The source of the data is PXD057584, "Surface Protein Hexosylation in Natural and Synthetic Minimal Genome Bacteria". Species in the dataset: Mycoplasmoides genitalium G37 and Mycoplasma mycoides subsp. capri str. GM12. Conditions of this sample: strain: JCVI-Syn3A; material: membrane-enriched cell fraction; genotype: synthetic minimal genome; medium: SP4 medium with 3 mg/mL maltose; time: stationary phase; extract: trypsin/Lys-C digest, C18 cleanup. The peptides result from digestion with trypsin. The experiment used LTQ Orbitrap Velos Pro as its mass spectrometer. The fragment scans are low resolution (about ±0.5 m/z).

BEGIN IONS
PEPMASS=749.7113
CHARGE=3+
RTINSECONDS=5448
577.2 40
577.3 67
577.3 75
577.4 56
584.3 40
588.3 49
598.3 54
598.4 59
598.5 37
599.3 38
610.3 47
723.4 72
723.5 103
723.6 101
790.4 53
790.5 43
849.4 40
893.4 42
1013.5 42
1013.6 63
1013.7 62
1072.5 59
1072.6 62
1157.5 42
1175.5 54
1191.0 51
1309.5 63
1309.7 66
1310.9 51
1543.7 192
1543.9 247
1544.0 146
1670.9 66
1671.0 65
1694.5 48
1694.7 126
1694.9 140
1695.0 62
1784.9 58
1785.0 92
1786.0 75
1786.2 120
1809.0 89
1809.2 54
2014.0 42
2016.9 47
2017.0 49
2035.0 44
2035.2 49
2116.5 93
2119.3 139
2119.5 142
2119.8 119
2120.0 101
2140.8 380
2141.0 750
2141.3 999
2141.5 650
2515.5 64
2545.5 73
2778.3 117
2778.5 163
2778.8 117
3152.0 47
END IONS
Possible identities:
- LVNIIGLDTQNEFNVDNNSK [high, 90%]
Modifications: none | Formula: C96H155N27O35 | Theoretical neutral mass: 2246.1179 Da | Error: -2.6 ppm | Intensity explained: 13% | Backbone bonds with an ion: 8 of 19 | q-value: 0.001 | Neutral mass: 2246.112 Da | Order not shown by the fragments: L1-V2, N3-I5, D8-F13, N14-V15, S19-K20
Peak annotations: 577.3 y5; 610.3 b6; 723.5 b7; 790.4 y7; 893.4 b16^2; 1543.9 a14; 1670.9 b15; 1694.9 y15; 1786.0 b16; 2014.0 b18; 2017.0 y18-H2O; 2035.2 y18